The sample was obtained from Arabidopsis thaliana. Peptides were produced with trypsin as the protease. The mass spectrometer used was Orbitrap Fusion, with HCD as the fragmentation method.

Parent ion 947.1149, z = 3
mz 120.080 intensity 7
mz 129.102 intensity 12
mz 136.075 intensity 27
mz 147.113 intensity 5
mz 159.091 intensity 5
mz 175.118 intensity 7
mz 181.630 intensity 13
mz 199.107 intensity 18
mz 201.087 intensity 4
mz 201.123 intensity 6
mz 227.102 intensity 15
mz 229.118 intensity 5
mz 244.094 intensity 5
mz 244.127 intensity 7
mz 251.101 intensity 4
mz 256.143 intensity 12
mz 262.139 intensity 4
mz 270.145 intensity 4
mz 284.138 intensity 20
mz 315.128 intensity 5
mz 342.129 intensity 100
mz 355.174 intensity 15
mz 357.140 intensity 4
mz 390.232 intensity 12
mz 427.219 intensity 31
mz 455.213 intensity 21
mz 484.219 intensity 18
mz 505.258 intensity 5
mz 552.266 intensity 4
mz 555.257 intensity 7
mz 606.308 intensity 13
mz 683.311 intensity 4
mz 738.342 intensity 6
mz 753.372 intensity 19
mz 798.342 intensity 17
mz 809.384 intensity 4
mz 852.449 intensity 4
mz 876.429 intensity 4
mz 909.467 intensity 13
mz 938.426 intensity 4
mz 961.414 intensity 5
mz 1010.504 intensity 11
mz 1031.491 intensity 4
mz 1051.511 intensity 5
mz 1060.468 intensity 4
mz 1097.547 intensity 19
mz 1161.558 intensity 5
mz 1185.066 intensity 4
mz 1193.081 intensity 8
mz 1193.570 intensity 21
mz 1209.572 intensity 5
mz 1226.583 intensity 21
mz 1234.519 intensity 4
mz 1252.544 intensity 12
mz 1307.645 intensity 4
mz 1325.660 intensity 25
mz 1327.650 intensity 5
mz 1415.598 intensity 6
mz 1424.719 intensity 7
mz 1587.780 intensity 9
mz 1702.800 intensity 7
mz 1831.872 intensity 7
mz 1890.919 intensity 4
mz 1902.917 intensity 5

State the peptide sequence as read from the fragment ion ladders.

The 3+ precursor ion, m/z 947.1149, has neutral mass 2838.323 Da.

With water plus a proton (19.018) as the starting point, the y ladder from the C-terminus reads:
y1 147.113: +128.095 = K
y2 262.139: +115.026 = D
y3 390.232: +128.093 = K
y4 505.258: +115.026 = D
y5 606.308: +101.050 = T
y6 753.372: +147.064 = F
y7 852.449: +99.077 = V
y8 909.467: +57.018 = G
y9 1010.504: +101.037 = T
y10 1097.547: +87.043 = S
y11 1226.583: +129.036 = E
y12 1325.660: +99.077 = V
y13 1424.719: +99.059 = V
y14 1587.780: +163.061 = Y
y15 1702.800: +115.020 = D
Delta (MH+ - last y): 1136.53 = an open gap

Reading from the N-terminal end, the b series starts at a proton (1.007):
b2 227.102: +226.095 = possibly E + P (order not shown)
b3 342.129: +115.027 = D
b4 455.213: +113.084 = L/I
b5 552.266: +97.053 = P
b6 738.342: +186.076 = W
b7 809.384: +71.042 = A
b8 938.426: +129.042 = E
b 1252.544: +314.118 = possibly Q + W (order not shown)
b 1415.598: +163.054 = Y

Between the cleavages of b 938.426 and y 1702.800, by the precursor mass: 199.11 = possibly A + Q (order not shown)

What the steps support is {226.095}DLPWAE{199.11}DYVVESTGVFTDKDK; they leave the rest open. Mass does not tell L from I, so L stands for either.

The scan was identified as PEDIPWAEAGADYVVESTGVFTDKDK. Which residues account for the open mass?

PE weighs 226.095, for the gap of 226.095.
AGA weighs 199.096, for the gap of 199.11.
Peptide mass: 2838.324 Da (calculated).

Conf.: high
Fragment assignments: b3 = 342.129; a4 = 427.219; immonium Y = 136.075; y12 = 1325.660; y11 = 1226.583; b4 = 455.213; internal-PW = 284.138; y6 = 753.372; y10 = 1097.547; a2 = 199.107; internal-PWAE = 484.219; b2 = 227.102; internal-PWA = 355.174; y8 = 909.467; y5 = 606.308; y1-H2O = 129.102; internal-PW-CO = 256.143; y3 = 390.232; b12 = 1252.544; y9 = 1010.504; y14 = 1587.780; y22^2 = 1193.081; immonium F = 120.080; y13 = 1424.719; internal-PWAEA = 555.257; y15 = 1702.800; y2-H2O = 244.127; internal-DI-CO = 201.123; b13 = 1415.598; b6 = 738.342; immonium W = 159.091; internal-AGAD = 315.128; y20^2 = 1051.511; y11-NH3 = 1209.572; internal-DI = 229.118; y4 = 505.258; y1 = 147.113; internal-GAD = 244.094; y12-H2O = 1307.645; b8 = 938.426; y2 = 262.139; b5 = 552.266; y7 = 852.449; b7 = 809.384; b12-H2O = 1234.519; internal-AE = 201.087